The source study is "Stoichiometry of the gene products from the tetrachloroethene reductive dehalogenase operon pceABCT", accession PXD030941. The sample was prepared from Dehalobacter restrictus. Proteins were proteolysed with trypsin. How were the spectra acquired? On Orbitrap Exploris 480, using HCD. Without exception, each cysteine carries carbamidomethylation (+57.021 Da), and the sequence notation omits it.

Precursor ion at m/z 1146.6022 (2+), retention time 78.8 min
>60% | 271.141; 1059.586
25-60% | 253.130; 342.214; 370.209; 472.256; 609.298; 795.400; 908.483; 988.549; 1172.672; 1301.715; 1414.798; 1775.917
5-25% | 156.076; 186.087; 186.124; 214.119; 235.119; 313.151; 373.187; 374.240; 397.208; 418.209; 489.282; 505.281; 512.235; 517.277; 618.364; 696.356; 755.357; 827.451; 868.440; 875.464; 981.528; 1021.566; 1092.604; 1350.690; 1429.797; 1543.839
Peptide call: GVNVFPSQIEEAILSVGGIEPH, confident
PTMs: none | Chemical formula: C103H162N26O33 | Calculated monoisotopic mass: 2291.1798 Da | Error: +4.4 ppm | Bond coverage: 11 of 21 | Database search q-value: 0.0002 | From protein: Phenylacetate-coenzyme A ligase (GQ588_11140, A0A857DII4) | Protein positions: 319-340 | Organism: Dehalobacter restrictus | Neutral mass: 2291.190 Da | Cleavage: one end was not made by the enzyme | Residues whose order the peaks leave open: G1-N3, P6-I9, S15-V16, G17-E20
What each peak is: 156.076 (y1) | 253.130 (y2) | 609.298 (y6) | 795.400 (y8) | 908.483 (y9) | 1021.566 (y10) | 1092.604 (y11) | 1350.690 (y13) | 1775.917 (y17) | 271.141 (b3) | 370.209 (b4) | 517.277 (b5) | 235.119 (y2-H2O) | 342.214 (a4) | 489.282 (a5) | 186.124 (VN-CO internal) | 214.119 (VN internal) | 313.151 (PSQ internal) | 397.208 (GIEP internal)